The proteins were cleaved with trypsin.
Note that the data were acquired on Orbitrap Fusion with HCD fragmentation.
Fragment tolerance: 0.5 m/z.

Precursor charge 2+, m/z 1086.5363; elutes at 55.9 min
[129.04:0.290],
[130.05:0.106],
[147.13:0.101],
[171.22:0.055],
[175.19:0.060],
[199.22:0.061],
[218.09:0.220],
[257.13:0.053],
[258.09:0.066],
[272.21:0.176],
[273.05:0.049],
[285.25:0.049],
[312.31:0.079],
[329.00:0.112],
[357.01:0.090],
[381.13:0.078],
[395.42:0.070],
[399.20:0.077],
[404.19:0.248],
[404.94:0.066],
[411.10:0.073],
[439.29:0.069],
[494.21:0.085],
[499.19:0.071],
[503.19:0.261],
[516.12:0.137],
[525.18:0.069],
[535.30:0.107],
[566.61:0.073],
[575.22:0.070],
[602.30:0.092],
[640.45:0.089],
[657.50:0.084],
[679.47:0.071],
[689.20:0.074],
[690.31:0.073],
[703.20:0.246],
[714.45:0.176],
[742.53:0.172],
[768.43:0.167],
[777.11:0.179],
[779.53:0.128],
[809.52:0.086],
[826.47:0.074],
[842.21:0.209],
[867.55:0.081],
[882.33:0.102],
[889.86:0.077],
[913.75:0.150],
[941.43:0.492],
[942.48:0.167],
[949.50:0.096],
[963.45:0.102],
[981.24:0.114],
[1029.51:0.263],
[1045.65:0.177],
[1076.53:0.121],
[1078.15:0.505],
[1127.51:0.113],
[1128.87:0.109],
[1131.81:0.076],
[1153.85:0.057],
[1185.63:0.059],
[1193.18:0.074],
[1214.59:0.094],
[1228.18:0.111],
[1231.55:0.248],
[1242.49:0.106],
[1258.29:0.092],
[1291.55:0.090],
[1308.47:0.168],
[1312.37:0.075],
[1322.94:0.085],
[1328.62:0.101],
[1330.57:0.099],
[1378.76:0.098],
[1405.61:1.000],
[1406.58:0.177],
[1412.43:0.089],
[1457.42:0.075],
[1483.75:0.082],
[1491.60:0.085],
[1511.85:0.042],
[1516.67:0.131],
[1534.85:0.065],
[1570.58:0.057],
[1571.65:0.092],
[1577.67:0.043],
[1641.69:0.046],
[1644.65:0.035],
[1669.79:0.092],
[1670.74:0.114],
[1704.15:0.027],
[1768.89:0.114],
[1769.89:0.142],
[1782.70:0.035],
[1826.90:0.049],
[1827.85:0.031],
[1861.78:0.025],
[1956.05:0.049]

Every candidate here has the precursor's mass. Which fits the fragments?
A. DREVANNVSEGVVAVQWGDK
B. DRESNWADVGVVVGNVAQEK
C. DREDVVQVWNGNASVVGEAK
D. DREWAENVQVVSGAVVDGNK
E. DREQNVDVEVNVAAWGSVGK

C
The b and y ions that match come to 3 for A, 11 for B, 24 for C, 4 for D and 5 for E.

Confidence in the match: 99%
Ion assignments: 147.13 (y1+ +K); 218.09 (y2+ +A); 404.19 (y4+ +GE); 503.19 (y5+ +V); 602.30 (y6+ +V); 689.20 (y7+ +S); 1231.55 (y12+); 1330.57 (y13+ +V); 779.53 (y15++ +VQ); 1029.51 (y19++); 272.21 (b2+ +DR); 516.12 (b4+ +ED); 842.21 (b7+ +VVQ); 941.43 (b8+ +V); 1127.51 (b9+ +W); 1483.75 (b13+); 1570.58 (b14+ +S); 1669.79 (b15+ +V); 1768.89 (b16+ +V); 129.04 (y1-H2O+); 1214.59 (y12-NH3+); 499.19 (b4-NH3+); 1641.69 (a15+); 942.48 (b8+ M+1); 1670.74 (b15+ M+1); 1769.89 (b16+ M+1)